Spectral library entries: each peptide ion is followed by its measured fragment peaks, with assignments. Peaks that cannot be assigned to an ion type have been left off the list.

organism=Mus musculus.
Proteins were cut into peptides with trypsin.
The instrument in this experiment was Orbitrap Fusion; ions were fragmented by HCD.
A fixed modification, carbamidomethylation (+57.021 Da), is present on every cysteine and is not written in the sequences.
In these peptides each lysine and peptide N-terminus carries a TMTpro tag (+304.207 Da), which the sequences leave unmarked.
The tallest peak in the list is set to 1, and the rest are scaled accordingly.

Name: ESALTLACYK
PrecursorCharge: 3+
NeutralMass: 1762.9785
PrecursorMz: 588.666
x: [136.076, 187.144, 197.129, 215.139, 232.076, 305.216, 387.712, 434.258, 451.321, 521.291, 564.332, 574.316, 592.328, 614.385, 677.417, 705.411, 774.416, 778.466, 788.449, 806.459, 845.452, 901.531, 919.543, 958.537, 990.581, 1059.594]
intensity: [0.23, 0.06, 0.08, 0.08, 0.06, 0.11, 0.04, 0.08, 1.00, 0.20, 0.10, 0.09, 0.85, 0.66, 0.08, 0.62, 0.51, 0.05, 0.91, 0.70, 0.21, 0.10, 0.14, 0.04, 0.10, 0.05]
ann: ["Imm-Y", "int. LT-CO", "int. LT-H2O", "int. LT", "int. AC", "intact tag", "y3(2+)", "b1", "y1", "b2", "a3", "b3-H2O", "b3", "y2", "a4", "b4", "y3", "a5", "b5-H2O", "b5", "y4", "b6-H2O", "b6", "y5", "b7", "y6"]
ID confidence: near certain

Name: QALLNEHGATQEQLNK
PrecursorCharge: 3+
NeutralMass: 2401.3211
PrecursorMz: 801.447
x: [110.072, 305.215, 433.276, 451.321, 504.310, 555.817, 565.365, 584.328, 617.396, 619.846, 661.366, 678.451, 730.483, 734.400, 798.923, 806.507, 844.522, 862.951, 935.551, 973.566, 1292.711]
intensity: [0.48, 0.49, 0.35, 1.00, 0.25, 0.41, 0.79, 0.72, 0.54, 0.48, 0.48, 0.42, 0.39, 0.31, 0.33, 0.20, 0.42, 0.25, 0.22, 0.62, 0.29]
ann: ["Imm-H", "intact tag", "b1", "y1", "b2", "b7(2+)", "y2", "b8(2+)", "b3", "b9(2+)", "b10-H2O(2+)", "y3", "b4", "b11(2+)", "b12(2+)", "y4", "b5", "b13(2+)", "y5", "b6", "y9"]
ID confidence: near certain

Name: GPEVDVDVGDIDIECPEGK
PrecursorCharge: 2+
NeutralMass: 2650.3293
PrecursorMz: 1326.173
x: [305.215, 362.237, 451.321, 508.345, 588.334, 687.403, 734.439, 802.429, 894.468, 1016.522, 1287.645]
intensity: [0.40, 0.65, 0.41, 0.53, 0.49, 0.40, 1.00, 0.71, 0.60, 0.51, 0.23]
ann: ["intact tag", "b1", "y1", "y2", "b3", "b4", "y4", "b5", "y5", "b7", "b10"]
ID confidence: near certain

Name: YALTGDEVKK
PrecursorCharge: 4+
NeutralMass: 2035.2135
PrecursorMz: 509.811
x: [136.076, 274.104, 305.216, 440.284, 442.317, 451.322, 468.280, 491.851, 539.317, 556.371, 613.886, 642.397, 652.401, 692.921, 925.494]
intensity: [0.43, 0.08, 0.21, 0.08, 0.58, 0.99, 0.50, 0.30, 1.00, 0.11, 0.11, 0.21, 0.49, 0.18, 0.08]
ann: ["Imm-Y", "int. TGD", "intact tag", "a1", "y2(2+)", "y1", "b1", "y3(2+)", "b2", "y4(2+)", "y5(2+)", "y6(2+)", "b3", "y7(2+)", "b6"]
ID confidence: near certain

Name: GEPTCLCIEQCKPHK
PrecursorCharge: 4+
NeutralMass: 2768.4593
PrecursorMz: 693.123
x: [110.072, 246.128, 274.123, 294.694, 305.216, 343.221, 451.321, 463.283, 491.281, 559.373, 588.383, 639.388, 671.372, 685.434, 689.382, 703.419, 767.941, 821.417, 824.478, 849.412, 904.497, 962.497, 1122.524, 1140.101]
intensity: [0.07, 0.19, 0.11, 0.25, 0.34, 0.17, 0.55, 0.10, 1.00, 0.14, 0.20, 0.25, 0.41, 0.86, 0.48, 0.10, 0.44, 0.12, 0.15, 0.63, 0.22, 0.38, 0.21, 0.13]
ann: ["Imm-H", "int. CL-CO", "int. CL", "y2(2+)", "intact tag", "y3(2+)", "y1", "a2", "b2", "y4(2+)", "y2", "y5(2+)", "b4-H2O", "y3", "b4", "y6(2+)", "y7(2+)", "a5", "y8(2+)", "b5", "y9(2+)", "b6", "b7", "y13(2+)"]
ID confidence: near certain